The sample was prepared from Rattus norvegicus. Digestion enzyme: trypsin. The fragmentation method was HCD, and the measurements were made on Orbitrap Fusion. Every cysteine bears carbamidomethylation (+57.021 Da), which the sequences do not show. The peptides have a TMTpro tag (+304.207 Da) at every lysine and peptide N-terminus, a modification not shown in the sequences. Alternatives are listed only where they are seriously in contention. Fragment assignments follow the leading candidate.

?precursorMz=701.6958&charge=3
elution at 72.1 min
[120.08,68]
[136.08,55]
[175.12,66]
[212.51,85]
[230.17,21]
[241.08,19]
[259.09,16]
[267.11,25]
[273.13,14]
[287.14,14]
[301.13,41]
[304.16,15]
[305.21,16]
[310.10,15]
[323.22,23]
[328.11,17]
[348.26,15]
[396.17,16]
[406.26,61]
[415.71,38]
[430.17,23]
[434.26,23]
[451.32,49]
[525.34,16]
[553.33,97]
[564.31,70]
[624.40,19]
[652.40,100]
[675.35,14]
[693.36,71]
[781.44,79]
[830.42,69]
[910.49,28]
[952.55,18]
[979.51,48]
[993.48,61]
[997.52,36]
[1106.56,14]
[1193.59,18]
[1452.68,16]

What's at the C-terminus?
R = arginine.

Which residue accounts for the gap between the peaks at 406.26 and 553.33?
The step is 147.07; phenylalanine (F) has residue mass 147.07 and matches it.

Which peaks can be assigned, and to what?
175.12 is y1 | 304.16 is y2 | 564.31 is y4 | 693.36 is y5 | 830.42 is y6 | 415.71 is y6(2+) | 993.48 is y7 | 1106.56 is y8 | 1193.59 is y9 | 406.26 is b1 | 553.33 is b2 | 652.40 is b3 | 781.44 is b4 | 910.49 is b5 | 997.52 is b6 | 287.14 is y2-17 | 675.35 is y5-18 | 979.51 is b6-18 | 525.34 is a2 | 624.40 is a3 | 241.08 is internal-EE-18 | 259.09 is internal-EE | 267.11 is internal-HE | 273.13 is internal-YH-28 | 301.13 is internal-YH | 430.17 is internal-YHE | 120.08 is immonium F | 136.08 is immonium Y | 305.21 is whole tag

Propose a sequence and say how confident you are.
TFVEESIYHEFLER, 99%

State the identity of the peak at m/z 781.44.
At m/z 781.44 the ion is b4, which denotes the first 4 residues (TFVE), charge 1+.